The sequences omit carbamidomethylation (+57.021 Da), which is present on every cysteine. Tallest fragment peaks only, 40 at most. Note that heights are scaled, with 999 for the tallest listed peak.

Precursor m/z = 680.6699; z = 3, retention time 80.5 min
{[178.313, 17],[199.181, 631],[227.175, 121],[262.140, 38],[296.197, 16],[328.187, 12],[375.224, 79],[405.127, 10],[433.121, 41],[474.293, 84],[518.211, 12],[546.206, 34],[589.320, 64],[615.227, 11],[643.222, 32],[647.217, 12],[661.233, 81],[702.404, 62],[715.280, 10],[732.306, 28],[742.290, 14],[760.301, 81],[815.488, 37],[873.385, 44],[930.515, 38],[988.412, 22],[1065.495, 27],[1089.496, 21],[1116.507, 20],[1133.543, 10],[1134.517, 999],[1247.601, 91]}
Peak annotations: 1133.543 (y10), 1116.507 (y10-NH3)
Interpretation: IEFEQFLPMMQAISNNK [low]

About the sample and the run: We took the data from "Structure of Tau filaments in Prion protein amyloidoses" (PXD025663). Sampled organism(s): Homo sapiens. Experimental condition: material: frontal cortex; clinical group: Alzheimer disease; extract: sarkosyl-insoluble Tau fraction. The enzyme used for digestion was trypsin. Fragment spectra were generated by HCD and measured on Orbitrap Fusion Lumos.